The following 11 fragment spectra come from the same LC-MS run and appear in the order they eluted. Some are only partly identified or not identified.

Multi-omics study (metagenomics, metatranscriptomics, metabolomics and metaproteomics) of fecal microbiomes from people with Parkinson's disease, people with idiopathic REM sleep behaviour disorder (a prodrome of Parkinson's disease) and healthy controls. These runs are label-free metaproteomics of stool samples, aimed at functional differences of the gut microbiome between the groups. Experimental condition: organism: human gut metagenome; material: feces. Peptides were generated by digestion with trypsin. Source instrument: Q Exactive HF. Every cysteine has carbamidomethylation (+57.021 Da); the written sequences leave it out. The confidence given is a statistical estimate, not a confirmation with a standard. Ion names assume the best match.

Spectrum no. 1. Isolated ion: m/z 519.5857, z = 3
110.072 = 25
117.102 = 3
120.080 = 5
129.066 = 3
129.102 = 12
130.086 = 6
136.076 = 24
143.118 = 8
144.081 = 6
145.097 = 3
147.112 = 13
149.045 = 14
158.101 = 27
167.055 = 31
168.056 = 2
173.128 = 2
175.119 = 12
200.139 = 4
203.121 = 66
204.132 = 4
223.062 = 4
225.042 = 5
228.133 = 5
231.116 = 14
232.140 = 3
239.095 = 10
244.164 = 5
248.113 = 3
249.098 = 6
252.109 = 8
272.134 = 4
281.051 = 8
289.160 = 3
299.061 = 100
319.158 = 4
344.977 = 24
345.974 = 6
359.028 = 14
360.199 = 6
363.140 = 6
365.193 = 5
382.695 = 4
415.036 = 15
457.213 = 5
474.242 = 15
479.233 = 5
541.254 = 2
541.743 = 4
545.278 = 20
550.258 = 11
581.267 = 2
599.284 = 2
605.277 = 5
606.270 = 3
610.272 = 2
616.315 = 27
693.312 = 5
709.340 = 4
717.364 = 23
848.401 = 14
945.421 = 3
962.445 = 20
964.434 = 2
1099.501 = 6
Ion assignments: [(175.119, "y1 +R"), (289.160, "y2 +N"), (360.199, "y6++"), (541.254, "b5"), (541.743, "b9++"), (272.134, "y2-NH3"), (110.072, "Imm-H")]
Proposed peptide: QQNVAHCMLVSNR
Match probability: 70%
Runners-up: GRGWGYRGTGYGGGR (10%)

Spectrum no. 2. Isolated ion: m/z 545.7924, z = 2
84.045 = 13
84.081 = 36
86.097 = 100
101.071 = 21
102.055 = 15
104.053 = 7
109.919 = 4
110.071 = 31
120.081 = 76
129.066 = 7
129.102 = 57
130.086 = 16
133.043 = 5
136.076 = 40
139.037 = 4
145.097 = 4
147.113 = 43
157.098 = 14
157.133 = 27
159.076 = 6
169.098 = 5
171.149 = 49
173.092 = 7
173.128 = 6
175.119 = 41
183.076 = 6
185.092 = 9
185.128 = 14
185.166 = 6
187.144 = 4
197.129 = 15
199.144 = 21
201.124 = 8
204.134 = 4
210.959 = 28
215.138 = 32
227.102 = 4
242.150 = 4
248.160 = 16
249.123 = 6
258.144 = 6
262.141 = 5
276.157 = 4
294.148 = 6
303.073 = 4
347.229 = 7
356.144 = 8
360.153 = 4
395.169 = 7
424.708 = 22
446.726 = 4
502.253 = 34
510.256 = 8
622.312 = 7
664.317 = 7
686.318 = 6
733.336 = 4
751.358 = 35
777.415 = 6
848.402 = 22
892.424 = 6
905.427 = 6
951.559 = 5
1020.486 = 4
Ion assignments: -
Proposed peptide: unidentified

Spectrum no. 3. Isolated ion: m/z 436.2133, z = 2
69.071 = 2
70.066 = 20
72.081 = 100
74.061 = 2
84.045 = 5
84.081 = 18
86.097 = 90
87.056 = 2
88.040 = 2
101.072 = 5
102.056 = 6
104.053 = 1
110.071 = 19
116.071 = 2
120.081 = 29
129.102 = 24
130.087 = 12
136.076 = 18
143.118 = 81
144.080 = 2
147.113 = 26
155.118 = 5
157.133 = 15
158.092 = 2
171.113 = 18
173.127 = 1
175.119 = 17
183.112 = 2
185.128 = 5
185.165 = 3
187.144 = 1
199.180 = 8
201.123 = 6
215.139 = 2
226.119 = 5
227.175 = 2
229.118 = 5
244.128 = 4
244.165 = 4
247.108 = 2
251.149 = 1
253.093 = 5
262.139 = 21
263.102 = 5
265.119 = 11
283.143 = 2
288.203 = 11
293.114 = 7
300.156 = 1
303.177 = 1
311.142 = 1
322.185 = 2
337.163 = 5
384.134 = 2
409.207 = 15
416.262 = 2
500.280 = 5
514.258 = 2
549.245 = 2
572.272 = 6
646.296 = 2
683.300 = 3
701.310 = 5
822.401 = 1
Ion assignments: [(147.113, "y1 +K"), (262.139, "y2 +D"), (409.207, "y3 +F"), (572.272, "y4 +Y"), (701.310, "y5 +E"), (171.113, "b2 +GL"), (300.156, "b3 +E"), (129.102, "y1-H2O"), (130.087, "y1-NH3"), (244.128, "y2-H2O"), (683.300, "y5-H2O"), (143.118, "a2"), (263.102, "FD internal"), (265.119, "EY-CO internal"), (283.143, "YF-CO internal"), (293.114, "EY internal"), (311.142, "YF internal"), (84.045, "Imm-E-H2O"), (84.081, "Imm-K-NH3"), (86.097, "Imm-L/I"), (88.040, "Imm-D"), (102.056, "Imm-E"), (120.081, "Imm-F"), (136.076, "Imm-Y")]
Proposed peptide: GLEYFDK
Match probability: 90%

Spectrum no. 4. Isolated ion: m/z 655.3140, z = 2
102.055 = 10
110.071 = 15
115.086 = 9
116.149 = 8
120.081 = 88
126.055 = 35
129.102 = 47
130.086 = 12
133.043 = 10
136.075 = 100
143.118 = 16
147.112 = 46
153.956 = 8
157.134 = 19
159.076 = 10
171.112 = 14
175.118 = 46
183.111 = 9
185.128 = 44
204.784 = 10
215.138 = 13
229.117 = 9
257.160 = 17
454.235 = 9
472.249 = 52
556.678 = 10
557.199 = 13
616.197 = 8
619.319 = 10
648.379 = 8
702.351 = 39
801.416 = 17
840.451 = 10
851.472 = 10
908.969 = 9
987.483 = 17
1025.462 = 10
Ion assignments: -
Proposed peptide: unknown

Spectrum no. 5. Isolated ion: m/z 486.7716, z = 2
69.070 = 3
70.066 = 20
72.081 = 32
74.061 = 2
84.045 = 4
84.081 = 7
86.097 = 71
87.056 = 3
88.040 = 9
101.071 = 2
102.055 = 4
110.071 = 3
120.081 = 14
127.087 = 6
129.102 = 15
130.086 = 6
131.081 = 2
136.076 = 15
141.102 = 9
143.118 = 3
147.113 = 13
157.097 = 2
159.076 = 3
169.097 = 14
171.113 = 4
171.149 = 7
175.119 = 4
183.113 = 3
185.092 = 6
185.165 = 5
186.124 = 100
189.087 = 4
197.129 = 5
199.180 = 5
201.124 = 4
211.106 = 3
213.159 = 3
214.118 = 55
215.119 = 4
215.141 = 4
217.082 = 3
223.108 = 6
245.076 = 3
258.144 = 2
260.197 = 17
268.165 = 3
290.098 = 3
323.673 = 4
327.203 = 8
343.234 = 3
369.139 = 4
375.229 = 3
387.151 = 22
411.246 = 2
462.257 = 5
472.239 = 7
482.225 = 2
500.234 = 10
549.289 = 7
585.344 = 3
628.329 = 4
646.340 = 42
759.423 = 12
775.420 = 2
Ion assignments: [(147.113, "y1 +K"), (260.197, "y2 +L"), (462.257, "y4 +SD"), (549.289, "y5 +S"), (646.340, "y6 +P"), (323.673, "y6++"), (759.423, "y7 +I"), (214.118, "b2 +NV"), (327.203, "b3 +I"), (129.102, "y1-H2O"), (130.086, "y1-NH3"), (628.329, "y6-H2O"), (87.056, "a1"), (186.124, "a2"), (157.097, "PS-CO internal"), (185.092, "PS internal"), (185.165, "VI-CO internal"), (213.159, "VI internal"), (290.098, "SSD internal"), (387.151, "PSSD internal"), (500.234, "PSSDL internal"), (70.066, "Imm-P"), (72.081, "Imm-V"), (84.081, "Imm-K-NH3"), (86.097, "Imm-L/I"), (88.040, "Imm-D"), (215.119, "b2 M+1")]
Proposed peptide: NVIPSSDLK
Match probability: 98%

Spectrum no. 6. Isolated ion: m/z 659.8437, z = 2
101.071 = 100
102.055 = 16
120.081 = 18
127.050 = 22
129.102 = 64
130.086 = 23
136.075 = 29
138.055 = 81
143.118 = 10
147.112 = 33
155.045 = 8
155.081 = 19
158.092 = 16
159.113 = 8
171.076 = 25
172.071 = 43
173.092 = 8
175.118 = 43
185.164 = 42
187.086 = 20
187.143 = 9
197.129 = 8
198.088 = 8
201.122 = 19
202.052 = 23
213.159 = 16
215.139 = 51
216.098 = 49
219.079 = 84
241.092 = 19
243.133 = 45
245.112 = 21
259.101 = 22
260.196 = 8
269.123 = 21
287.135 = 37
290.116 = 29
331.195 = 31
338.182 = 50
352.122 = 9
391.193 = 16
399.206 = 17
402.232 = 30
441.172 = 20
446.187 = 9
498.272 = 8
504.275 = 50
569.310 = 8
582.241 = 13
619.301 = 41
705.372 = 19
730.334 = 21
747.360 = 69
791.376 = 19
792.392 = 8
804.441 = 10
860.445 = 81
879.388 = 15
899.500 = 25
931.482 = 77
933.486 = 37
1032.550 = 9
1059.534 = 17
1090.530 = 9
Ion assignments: [(147.112, "y1 +K"), (260.196, "y2 +I"), (705.372, "y7"), (804.441, "y8 +V"), (933.486, "y9 +E"), (1032.550, "y10 +V"), (287.135, "b3 +ASQ"), (129.102, "y1-H2O"), (130.086, "y1-NH3"), (269.123, "b3-H2O"), (101.071, "Imm-Q"), (102.055, "Imm-E")]
Proposed peptide: ASQVEVSATDAIK
Match probability: 90%

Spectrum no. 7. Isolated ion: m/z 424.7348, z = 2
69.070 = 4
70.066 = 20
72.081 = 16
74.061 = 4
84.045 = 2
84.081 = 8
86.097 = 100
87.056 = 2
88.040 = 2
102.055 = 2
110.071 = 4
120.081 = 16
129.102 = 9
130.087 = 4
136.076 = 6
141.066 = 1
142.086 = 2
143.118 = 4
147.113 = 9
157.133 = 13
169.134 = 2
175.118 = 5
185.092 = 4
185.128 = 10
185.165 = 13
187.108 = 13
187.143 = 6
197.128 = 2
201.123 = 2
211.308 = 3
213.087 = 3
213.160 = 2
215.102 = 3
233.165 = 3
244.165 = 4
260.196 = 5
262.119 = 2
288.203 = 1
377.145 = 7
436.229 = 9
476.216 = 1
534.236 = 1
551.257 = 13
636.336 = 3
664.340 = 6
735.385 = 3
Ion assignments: -
Proposed peptide: unknown

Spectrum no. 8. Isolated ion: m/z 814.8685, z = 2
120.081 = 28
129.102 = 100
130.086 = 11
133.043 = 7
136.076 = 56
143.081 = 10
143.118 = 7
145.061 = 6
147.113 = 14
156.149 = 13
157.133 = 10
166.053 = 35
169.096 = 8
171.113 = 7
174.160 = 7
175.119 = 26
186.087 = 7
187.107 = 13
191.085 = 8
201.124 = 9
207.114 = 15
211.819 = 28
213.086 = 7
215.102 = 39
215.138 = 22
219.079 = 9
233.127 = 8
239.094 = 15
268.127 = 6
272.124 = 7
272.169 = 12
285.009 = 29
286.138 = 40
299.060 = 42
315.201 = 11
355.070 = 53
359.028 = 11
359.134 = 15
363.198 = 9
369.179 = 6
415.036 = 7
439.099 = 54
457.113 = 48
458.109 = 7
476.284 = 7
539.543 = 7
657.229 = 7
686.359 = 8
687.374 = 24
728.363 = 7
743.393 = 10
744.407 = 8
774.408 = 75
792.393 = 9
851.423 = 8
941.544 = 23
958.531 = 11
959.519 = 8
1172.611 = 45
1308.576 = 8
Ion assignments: -
Proposed peptide: no reliable match

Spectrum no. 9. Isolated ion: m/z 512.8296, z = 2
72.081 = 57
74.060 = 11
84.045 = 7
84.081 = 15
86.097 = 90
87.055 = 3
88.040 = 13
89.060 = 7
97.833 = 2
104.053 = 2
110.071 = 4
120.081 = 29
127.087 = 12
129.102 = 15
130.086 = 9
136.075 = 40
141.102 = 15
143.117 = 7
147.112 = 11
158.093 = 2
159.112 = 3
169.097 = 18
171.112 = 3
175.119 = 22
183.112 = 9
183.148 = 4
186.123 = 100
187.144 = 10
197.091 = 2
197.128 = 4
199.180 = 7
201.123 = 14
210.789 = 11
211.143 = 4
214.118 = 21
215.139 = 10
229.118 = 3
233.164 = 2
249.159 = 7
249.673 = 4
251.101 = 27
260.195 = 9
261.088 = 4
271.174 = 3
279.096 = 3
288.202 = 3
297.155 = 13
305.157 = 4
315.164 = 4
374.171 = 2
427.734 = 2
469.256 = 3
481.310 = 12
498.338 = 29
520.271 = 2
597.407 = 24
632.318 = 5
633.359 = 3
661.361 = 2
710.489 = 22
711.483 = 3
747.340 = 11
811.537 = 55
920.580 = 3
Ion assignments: [(175.119, "y1 +R"), (288.202, "y2 +I"), (498.338, "y4 +PI"), (249.673, "y4++"), (597.407, "y5 +V"), (710.489, "y6 +I"), (811.537, "y7 +T"), (214.118, "b2 +NV"), (315.164, "b3 +T"), (158.093, "y1-NH3"), (271.174, "y2-NH3"), (481.310, "y4-NH3"), (197.091, "b2-NH3"), (297.155, "b3-H2O"), (87.055, "a1"), (186.123, "a2"), (183.112, "VT-H2O internal"), (183.148, "PI-CO internal"), (187.144, "TI-CO internal"), (197.128, "VP internal"), (201.123, "VT internal"), (211.143, "PI internal"), (215.139, "TI internal"), (72.081, "Imm-V"), (74.060, "Imm-T"), (86.097, "Imm-L/I"), (711.483, "y6 M+1")]
Proposed peptide: NVTIVPIIR
Match probability: 95%

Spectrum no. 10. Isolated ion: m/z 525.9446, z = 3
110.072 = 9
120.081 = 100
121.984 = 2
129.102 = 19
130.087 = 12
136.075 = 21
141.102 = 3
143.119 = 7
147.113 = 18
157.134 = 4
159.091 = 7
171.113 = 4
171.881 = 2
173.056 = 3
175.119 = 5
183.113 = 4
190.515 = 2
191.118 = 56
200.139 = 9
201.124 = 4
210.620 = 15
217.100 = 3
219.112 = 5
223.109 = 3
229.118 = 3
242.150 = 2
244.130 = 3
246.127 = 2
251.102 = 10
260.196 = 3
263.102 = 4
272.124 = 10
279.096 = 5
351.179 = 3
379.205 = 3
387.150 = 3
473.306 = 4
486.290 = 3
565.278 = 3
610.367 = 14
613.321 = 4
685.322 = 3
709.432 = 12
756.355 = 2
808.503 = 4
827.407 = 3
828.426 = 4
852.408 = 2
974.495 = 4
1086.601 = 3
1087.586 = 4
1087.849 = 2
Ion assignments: [(147.113, "y1 +K"), (260.196, "y2 +L"), (473.306, "y5 +AAA"), (610.367, "y6 +H"), (709.432, "y7 +V"), (808.503, "y8 +V"), (486.290, "y9++ +Y"), (1086.601, "y10 +D"), (219.112, "b2 +AF"), (129.102, "y1-H2O"), (130.087, "y1-NH3"), (191.118, "a2"), (173.056, "DG internal"), (251.102, "DY-CO internal"), (263.102, "FD internal"), (272.124, "DGV internal"), (279.096, "DY internal"), (351.179, "HAAA internal"), (379.205, "VHAA internal"), (387.150, "DGVD internal"), (110.072, "Imm-H"), (120.081, "Imm-F"), (136.075, "Imm-Y")]
Proposed peptide: AFDGVDYVVHAAALK
Match probability: 98%

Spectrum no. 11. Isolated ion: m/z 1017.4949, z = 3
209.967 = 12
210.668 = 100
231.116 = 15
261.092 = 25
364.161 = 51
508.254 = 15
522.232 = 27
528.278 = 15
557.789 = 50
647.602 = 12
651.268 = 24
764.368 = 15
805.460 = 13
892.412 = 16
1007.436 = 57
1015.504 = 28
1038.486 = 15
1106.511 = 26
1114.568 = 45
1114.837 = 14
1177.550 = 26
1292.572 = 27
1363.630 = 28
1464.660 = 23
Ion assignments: -
Proposed peptide: unidentified